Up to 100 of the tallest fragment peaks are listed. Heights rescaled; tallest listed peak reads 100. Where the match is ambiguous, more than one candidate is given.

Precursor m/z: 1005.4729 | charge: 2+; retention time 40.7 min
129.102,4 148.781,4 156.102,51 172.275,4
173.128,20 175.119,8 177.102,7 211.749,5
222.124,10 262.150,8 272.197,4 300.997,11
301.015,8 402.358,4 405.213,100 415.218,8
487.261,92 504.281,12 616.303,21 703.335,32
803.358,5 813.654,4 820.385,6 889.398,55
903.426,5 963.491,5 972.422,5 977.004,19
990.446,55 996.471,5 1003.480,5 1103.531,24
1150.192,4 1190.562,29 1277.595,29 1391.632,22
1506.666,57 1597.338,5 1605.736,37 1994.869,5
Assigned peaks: {"405.213": "b3", "487.261": "y4", "1506.666": "y14", "990.446": "y9", "889.398": "y8", "1605.736": "y15", "703.335": "y6", "1277.595": "y12", "1190.562": "y11", "1103.531": "y10", "1391.632": "y13", "616.303": "y5", "504.281": "b4", "175.119": "y1", "262.150": "y2", "415.218": "int(K(+72.02)VD)", "177.102": "a2", "820.385": "b7", "996.471": "parent-H2O++", "903.426": "y16++", "1003.480": "b9-NH3"}
Best match: GFK(+72.02)VDNSSLTGESEPQSR [90%]
Chemical formula: C83H132N24O34 | Explained intensity: 78% | Bond coverage: 14 of 17 | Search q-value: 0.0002 | Measured neutral mass: 2008.931 Da

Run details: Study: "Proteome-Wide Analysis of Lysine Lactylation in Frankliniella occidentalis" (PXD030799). Species of origin: Frankliniella sp. BIOUG14947-G11. Whole thrips ground in liquid nitrogen, urea lysis, TCA precipitation, trypsin digestion, anti-L-lactyllysine antibody immunoaffinity enrichment; nanoLC reversed-phase C18, 60 min gradient, Orbitrap data-dependent MS/MS (HCD). The sample: material: whole insect; extract: anti-lactyllysine immunoaffinity enrichment. Proteins were proteolysed with trypsin. Recorded with HCD fragmentation (instrument: Q Exactive HF).